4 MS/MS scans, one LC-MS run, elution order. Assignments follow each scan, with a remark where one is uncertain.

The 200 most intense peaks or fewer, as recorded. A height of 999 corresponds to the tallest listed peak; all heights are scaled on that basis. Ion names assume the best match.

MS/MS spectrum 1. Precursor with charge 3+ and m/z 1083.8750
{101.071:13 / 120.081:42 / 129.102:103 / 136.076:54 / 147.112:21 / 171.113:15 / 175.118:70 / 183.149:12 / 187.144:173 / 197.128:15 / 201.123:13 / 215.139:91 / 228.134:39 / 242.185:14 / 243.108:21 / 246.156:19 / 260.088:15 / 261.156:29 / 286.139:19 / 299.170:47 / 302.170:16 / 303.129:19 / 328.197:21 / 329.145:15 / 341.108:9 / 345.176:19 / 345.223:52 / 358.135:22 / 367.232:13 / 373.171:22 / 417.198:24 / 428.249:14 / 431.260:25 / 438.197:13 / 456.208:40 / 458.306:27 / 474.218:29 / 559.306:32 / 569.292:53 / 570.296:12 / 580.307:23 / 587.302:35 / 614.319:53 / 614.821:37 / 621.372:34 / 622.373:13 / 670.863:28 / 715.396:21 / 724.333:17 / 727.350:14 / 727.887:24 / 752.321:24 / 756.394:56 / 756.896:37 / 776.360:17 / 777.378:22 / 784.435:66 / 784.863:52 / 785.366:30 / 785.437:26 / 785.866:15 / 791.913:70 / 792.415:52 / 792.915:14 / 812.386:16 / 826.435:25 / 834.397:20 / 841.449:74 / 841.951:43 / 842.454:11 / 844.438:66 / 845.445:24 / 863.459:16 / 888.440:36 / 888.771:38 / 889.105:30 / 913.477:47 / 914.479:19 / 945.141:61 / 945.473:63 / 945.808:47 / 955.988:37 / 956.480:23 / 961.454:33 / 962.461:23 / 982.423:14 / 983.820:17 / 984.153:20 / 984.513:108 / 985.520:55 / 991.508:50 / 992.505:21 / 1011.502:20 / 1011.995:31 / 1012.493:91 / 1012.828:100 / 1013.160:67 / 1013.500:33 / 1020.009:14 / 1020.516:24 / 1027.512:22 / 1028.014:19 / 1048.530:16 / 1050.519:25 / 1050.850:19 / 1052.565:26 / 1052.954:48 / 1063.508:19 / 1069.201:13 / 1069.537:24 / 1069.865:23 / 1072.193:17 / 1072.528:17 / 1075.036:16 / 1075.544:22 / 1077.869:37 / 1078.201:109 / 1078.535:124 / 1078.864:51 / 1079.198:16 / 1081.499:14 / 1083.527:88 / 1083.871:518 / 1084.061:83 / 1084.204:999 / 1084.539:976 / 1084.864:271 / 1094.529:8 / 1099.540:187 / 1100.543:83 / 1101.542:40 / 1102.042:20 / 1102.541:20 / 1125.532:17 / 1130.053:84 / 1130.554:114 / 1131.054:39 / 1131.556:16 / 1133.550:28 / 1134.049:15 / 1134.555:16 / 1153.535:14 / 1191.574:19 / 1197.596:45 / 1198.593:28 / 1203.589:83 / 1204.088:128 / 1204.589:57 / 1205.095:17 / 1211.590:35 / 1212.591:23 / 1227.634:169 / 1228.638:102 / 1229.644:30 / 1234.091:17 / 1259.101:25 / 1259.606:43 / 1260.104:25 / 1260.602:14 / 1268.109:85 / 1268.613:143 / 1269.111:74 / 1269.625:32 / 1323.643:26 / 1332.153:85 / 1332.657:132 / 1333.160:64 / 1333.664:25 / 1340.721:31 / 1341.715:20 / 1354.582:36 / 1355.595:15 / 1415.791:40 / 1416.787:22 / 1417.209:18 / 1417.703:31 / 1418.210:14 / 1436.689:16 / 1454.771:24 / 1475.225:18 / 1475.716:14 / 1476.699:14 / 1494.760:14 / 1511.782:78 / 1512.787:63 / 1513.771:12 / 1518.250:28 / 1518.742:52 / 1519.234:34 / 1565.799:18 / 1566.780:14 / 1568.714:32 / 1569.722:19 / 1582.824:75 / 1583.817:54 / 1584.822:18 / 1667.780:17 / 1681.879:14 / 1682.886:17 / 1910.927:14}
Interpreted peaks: 175.118 (y1), 345.223 (y3), 458.306 (y4), 621.372 (y5), 784.435 (y6), 984.513 (y8), 1099.540 (y9), 1227.634 (y10), 614.319 (y10^2+), 1340.721 (y11), 670.863 (y11^2+), 1454.771 (y12), 727.887 (y12^2+), 1511.782 (y13), 756.394 (y13^2+), 1582.824 (y14), 791.913 (y14^2+), 1681.879 (y15), 841.449 (y15^2+), 955.988 (y17^2+), 1020.009 (y18^2+), 1130.053 (y20^2+), 1203.589 (y21^2+), 1268.109 (y22^2+), 1332.153 (y23^2+), 1417.209 (y25^2+), 1518.250 (y27^2+), 1012.493 (y27^3+), 215.139 (b2), 302.170 (b3), 417.198 (b4), 474.218 (b5), 587.302 (b6), 715.396 (b7), 844.438 (b8), 991.508 (b9), 1048.530 (b10), 1211.590 (b11), 727.350 (b13^2+), 1568.714 (b14), 784.863 (b14^2+), 1667.780 (b15), 834.397 (b15^2+), 1011.995 (b19^2+), 1133.550 (b21^2+), 328.197 (y3-NH3), 1494.760 (y13-NH3), 1565.799 (y14-NH3), 1011.502 (y18-NH3^2+), 1259.101 (y22-H2O^2+), 1259.606 (y22-NH3^2+), 1323.643 (y23-NH3^2+), 197.128 (b2-H2O), 456.208 (b5-H2O), 569.292 (b6-H2O), 826.435 (b8-H2O), 187.144 (a2), 559.306 (a6), 1077.869 (precursor-H2O^3+), 1078.201 (precursor-NH3^3+), 1083.871 (precursor^3+), 171.113 (int(GL)), 201.123 (int(LS)), 228.134 (int(NI)), 242.185 (int(LK)), 243.108 (int(QN)), 260.088 (int(SDG)), 286.139 (int(DGL)), 329.145 (int(NDV)), 358.135 (int(QND)), 373.171 (int(LSDG)), 428.249 (int(GLKE)), 101.071 (Q immonium), 120.081 (F immonium), 136.076 (Y immonium), 570.296 (b6-H2O 13C), 614.821 (y10^2+ 13C), 622.373 (y5 13C), 756.896 (y13^2+ 13C), 785.366 (b14^2+ 13C), 785.437 (y6 13C), 785.866 (b14^2+ 13C2), 792.415 (y14^2+ 13C), 792.915 (y14^2+ 13C2), 841.951 (y15^2+ 13C), 842.454 (y15^2+ 13C2), 845.445 (b8 13C), 985.520 (y8 13C), 992.505 (b9 13C), 1012.828 (y27^3+ 13C), 1013.160 (y27^3+ 13C2), 1013.500 (y27^3+ 13C3), 1020.516 (y18^2+ 13C), 1078.535 (precursor-NH3^3+ 13C), 1078.864 (precursor-NH3^3+ 13C2), 1079.198 (precursor-NH3^3+ 13C3), 1084.204 (precursor^3+ 13C), 1084.539 (precursor^3+ 13C2), 1100.543 (y9 13C), 1101.542 (y9 13C2), 1102.541 (y9 13C3), 1130.554 (y20^2+ 13C), 1131.054 (y20^2+ 13C2), 1131.556 (y20^2+ 13C3), 1134.049 (b21^2+ 13C), 1134.555 (b21^2+ 13C2), 1204.088 (y21^2+ 13C), 1204.589 (y21^2+ 13C2), 1205.095 (y21^2+ 13C3), 1212.591 (b11 13C), 1228.638 (y10 13C), 1229.644 (y10 13C2), 1260.104 (y22-NH3^2+ 13C), 1260.602 (y22-NH3^2+ 13C2), 1268.613 (y22^2+ 13C), 1269.111 (y22^2+ 13C2), 1332.657 (y23^2+ 13C), 1333.160 (y23^2+ 13C2), 1333.664 (y23^2+ 13C3), 1341.715 (y11 13C), 1417.703 (y25^2+ 13C), 1418.210 (y25^2+ 13C2), 1512.787 (y13 13C), 1518.742 (y27^2+ 13C), 1519.234 (y27^2+ 13C2), 1569.722 (b14 13C), 1583.817 (y14 13C), 1584.822 (y14 13C2), 1682.886 (y15 13C)
Best hit: TLSDGLKEFGYQNDVAGNIKDGE[Methyl]YYLGIR
Assignment confidence: moderate
Other candidates: nothing close

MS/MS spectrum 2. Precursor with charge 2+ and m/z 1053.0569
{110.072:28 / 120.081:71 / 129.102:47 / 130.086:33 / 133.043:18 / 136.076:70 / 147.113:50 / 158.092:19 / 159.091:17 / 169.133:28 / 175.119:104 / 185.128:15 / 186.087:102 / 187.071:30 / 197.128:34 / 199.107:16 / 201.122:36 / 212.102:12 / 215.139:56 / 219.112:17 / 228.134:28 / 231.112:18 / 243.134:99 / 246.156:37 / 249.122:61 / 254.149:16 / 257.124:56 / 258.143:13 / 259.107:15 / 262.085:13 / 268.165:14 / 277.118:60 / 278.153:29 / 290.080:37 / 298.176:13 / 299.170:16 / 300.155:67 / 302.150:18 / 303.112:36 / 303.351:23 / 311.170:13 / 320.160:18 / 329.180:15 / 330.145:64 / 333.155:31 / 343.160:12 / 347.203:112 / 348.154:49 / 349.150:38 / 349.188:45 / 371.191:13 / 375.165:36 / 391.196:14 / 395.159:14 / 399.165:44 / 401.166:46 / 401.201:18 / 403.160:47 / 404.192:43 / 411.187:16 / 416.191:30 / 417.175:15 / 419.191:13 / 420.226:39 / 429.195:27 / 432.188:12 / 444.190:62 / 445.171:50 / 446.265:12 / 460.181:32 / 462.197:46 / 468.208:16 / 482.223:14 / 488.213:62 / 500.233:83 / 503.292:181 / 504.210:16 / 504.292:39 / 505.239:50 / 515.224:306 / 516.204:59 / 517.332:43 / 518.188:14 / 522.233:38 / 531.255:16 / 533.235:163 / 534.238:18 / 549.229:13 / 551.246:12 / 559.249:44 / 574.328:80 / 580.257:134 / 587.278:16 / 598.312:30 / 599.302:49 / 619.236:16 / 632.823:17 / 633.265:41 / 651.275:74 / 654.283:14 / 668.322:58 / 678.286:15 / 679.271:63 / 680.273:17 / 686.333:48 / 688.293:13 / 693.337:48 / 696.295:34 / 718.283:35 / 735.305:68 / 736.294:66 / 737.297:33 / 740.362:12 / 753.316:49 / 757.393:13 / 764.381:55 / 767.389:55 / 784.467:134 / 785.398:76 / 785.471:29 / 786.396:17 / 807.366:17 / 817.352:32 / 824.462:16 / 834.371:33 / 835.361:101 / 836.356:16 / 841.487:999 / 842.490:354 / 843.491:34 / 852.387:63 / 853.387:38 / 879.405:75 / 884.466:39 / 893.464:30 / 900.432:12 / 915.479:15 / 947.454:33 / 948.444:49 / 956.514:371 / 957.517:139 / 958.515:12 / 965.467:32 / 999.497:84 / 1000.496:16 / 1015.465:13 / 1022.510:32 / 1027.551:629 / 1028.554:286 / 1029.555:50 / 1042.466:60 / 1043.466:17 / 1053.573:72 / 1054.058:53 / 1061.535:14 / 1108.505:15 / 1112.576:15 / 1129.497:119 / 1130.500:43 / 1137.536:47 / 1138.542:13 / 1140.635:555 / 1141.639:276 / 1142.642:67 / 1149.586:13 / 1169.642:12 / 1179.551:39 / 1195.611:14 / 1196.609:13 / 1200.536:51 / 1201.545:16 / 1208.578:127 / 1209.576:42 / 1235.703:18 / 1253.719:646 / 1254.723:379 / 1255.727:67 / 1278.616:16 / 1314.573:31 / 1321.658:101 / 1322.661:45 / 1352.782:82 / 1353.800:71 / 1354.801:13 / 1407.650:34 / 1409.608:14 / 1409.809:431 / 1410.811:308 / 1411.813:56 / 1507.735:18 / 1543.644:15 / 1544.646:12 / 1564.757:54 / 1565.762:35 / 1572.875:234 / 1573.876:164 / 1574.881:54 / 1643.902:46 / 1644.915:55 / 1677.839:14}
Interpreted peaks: none
Best hit: no confident match

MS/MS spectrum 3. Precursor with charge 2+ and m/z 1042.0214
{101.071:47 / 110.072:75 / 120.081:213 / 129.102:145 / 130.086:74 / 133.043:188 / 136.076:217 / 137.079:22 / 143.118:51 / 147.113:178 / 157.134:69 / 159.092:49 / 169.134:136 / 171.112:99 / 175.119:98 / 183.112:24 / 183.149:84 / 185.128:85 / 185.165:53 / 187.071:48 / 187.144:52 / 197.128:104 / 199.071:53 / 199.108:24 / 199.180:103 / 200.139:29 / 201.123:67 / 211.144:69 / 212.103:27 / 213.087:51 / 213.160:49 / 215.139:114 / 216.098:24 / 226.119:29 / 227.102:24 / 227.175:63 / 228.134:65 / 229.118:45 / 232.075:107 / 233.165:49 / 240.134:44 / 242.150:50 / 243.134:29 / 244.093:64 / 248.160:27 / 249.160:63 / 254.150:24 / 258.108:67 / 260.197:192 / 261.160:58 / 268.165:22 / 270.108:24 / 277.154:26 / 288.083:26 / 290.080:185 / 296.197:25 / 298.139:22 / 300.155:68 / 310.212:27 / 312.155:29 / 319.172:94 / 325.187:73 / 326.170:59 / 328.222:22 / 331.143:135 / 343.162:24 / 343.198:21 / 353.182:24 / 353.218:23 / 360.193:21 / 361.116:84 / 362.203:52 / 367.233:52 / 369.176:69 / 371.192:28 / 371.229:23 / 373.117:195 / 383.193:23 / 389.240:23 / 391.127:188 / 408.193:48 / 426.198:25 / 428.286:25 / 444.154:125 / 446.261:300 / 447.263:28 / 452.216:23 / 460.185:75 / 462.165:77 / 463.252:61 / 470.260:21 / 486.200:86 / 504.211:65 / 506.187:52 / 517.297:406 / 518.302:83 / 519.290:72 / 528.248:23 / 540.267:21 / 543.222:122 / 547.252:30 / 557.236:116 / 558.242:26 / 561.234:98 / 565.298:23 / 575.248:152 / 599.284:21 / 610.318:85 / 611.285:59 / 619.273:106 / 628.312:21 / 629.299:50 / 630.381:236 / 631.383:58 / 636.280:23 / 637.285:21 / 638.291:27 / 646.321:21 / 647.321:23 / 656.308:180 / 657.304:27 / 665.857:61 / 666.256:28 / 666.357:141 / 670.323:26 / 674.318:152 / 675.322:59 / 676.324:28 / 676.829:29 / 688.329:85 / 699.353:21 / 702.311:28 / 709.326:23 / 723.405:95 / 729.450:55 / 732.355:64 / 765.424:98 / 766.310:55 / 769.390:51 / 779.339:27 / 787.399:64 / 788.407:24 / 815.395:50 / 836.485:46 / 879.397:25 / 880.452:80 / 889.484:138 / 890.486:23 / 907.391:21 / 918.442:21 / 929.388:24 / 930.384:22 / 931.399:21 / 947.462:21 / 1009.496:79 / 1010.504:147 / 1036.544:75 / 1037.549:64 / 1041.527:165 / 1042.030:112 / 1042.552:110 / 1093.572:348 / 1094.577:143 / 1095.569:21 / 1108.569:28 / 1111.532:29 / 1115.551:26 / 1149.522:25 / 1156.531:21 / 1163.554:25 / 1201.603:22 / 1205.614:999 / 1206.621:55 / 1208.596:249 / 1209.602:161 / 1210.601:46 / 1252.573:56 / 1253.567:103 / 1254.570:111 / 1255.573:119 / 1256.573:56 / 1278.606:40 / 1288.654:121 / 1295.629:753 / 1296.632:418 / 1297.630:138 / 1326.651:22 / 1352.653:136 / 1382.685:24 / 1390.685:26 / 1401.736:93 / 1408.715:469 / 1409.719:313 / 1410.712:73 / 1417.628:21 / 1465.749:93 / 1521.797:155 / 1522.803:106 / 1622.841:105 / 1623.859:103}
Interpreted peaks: 147.113 (y1), 260.197 (y2), 389.240 (y3), 446.261 (y4), 517.297 (y5), 630.381 (y6), 729.450 (y7), 889.484 (y8), 1036.544 (y9), 1093.572 (y10), 1208.596 (y11), 1295.629 (y12), 1408.715 (y13), 1521.797 (y14), 1622.841 (y15), 171.112 (b2), 331.143 (b3), 460.185 (b4), 561.234 (b5), 674.318 (b6), 787.399 (b7), 129.102 (y1-H2O), 130.086 (y1-NH3), 371.229 (y3-H2O), 1278.606 (y12-NH3), 947.462 (y17-H2O^2+), 543.222 (b5-H2O), 656.308 (b6-H2O), 769.390 (b7-H2O), 143.118 (a2), 646.321 (a6), 242.150 (int(IAG)), 258.108 (int(AGE)), 300.155 (int(GEL)), 310.212 (int(TLL-H2O)), 328.222 (int(TLL)), 361.116 (int(AC[Carbamidomethyl]E)), 371.192 (int(IAGE)), 373.117 (int(C[Carbamidomethyl]ET-H2O)), 391.127 (int(C[Carbamidomethyl]ET)), 462.165 (int(AC[Carbamidomethyl]ET)), 504.211 (int(C[Carbamidomethyl]ETL)), 120.081 (F immonium), 133.043 (C(cam) immonium), 447.263 (y4 13C), 518.302 (y5 13C), 631.383 (y6 13C), 647.321 (a6 13C), 675.322 (b6 13C), 676.324 (b6 13C2), 788.407 (b7 13C), 890.486 (y8 13C), 1037.549 (y9 13C), 1094.577 (y10 13C), 1209.602 (y11 13C), 1210.601 (y11 13C2), 1296.632 (y12 13C), 1297.630 (y12 13C2), 1409.719 (y13 13C), 1410.712 (y13 13C2), 1522.803 (y14 13C)
Best hit: VAC[Carbamidomethyl]ETLLSN[Deamidated]GFC[Carbamidomethyl]VIAGELK with an M+1 precursor
Assignment confidence: high
Other candidates: nothing close
Elemental formula: C90H148N22O30S2
Order taken from the database: V1-A2

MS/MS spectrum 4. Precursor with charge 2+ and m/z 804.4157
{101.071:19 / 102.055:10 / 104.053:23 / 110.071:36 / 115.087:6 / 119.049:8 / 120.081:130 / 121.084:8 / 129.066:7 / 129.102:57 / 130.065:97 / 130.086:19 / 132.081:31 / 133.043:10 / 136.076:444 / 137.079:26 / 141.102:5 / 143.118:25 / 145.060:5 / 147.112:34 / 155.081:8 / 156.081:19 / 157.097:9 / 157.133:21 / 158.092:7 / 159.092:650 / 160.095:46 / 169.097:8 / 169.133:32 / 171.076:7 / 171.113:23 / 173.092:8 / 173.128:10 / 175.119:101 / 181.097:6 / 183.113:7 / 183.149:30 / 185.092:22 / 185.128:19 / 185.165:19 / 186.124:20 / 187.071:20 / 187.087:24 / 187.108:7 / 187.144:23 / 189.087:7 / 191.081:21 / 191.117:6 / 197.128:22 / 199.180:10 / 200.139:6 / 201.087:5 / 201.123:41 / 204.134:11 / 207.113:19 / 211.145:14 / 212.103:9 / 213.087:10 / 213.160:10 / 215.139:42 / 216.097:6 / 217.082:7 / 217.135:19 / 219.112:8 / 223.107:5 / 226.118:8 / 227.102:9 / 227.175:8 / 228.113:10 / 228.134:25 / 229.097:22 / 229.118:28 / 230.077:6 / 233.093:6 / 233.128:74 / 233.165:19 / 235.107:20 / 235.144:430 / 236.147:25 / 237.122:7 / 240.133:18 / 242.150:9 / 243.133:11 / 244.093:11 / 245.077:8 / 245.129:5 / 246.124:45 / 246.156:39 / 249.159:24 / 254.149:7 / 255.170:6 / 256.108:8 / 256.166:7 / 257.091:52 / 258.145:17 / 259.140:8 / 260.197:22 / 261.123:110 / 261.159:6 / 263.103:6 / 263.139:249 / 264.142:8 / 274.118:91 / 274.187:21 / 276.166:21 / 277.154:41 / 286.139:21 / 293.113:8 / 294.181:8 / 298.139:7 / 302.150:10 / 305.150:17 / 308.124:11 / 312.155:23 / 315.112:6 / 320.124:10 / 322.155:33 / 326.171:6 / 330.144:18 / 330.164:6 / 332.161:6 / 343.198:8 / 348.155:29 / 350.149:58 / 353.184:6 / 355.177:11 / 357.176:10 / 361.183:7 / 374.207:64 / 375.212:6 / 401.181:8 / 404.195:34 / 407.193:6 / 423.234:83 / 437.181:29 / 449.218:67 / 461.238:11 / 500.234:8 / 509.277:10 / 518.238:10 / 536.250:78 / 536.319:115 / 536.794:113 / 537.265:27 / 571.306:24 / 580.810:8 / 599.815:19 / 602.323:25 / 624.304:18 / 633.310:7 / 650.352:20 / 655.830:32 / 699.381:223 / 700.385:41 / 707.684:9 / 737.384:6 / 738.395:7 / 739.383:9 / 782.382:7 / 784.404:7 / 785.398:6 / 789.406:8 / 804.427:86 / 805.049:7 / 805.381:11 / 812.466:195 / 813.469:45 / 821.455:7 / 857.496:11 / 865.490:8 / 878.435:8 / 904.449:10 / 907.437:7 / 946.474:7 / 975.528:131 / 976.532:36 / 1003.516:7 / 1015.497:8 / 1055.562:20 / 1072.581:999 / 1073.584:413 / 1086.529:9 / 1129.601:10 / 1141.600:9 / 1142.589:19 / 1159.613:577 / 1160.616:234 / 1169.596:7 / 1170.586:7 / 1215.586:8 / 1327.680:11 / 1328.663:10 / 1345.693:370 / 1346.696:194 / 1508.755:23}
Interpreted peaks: 276.166 (y2), 423.234 (y3), 536.319 (y4), 699.381 (y5), 812.466 (y6), 975.528 (y7), 1072.581 (y8), 536.794 (y8^2+), 1159.613 (y9), 1345.693 (y10), 1508.755 (y11), 263.139 (b2), 449.218 (b3), 536.250 (b4), 259.140 (y2-NH3), 1055.562 (y8-NH3), 1141.600 (y9-H2O), 1142.589 (y9-NH3), 571.306 (y9-H2O^2+), 1327.680 (y10-H2O), 1328.663 (y10-NH3), 245.129 (b2-H2O), 518.238 (b4-H2O), 235.144 (a2), 157.097 (int(SP-CO)), 185.092 (int(SP)), 207.113 (int(FS-CO)), 233.128 (int(PY-CO)), 233.165 (int(IF-CO)), 235.107 (int(FS)), 246.124 (int(WS-CO)), 249.159 (int(YL-CO)), 256.108 (int(WS-H2O)), 261.123 (int(PY)), 261.159 (int(IF)), 274.118 (int(WS)), 277.154 (int(YL)), 322.155 (int(YW-CO)), 330.144 (int(SPY-H2O)), 348.155 (int(SPY)), 350.149 (int(YW)), 374.207 (int(PYL)), 437.181 (int(YWS)), 461.238 (int(SPYL)), 650.352 (int(PYLYI)), 120.081 (F immonium), 136.076 (Y immonium), 159.092 (W immonium), 121.084 (F immonium 13C), 137.079 (Y immonium 13C), 160.095 (W immonium 13C), 236.147 (a2 13C), 264.142 (b2 13C), 375.212 (int(PYL) 13C), 700.385 (y5 13C), 813.469 (y6 13C), 976.532 (y7 13C), 1073.584 (y8 13C), 1160.616 (y9 13C), 1346.696 (y10 13C)
Best hit: VYWSPYLYIFSR[Methyl]
Assignment confidence: low
Other candidates: nothing close

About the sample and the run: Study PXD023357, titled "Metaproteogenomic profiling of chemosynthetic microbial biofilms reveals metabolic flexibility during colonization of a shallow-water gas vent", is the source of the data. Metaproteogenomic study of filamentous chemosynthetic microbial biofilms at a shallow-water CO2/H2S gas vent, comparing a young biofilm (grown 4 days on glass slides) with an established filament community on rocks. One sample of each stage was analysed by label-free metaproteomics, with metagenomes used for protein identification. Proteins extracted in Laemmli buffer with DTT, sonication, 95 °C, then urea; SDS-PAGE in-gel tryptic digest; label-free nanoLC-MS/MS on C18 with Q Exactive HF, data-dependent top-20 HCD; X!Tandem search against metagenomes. Conditions of this sample: organism: microbial mat metagenome (Epsilon- and Gammaproteobacteria); material: filamentous microbial biofilm; setting: shallow-water marine gas vent, about 3 m depth; extract: total protein, Laemmli buffer and urea, in-gel trypsin digest; method: label-free nanoLC-MS/MS, C18, Q Exactive HF, data-dependent acquisition. Protease used: trypsin.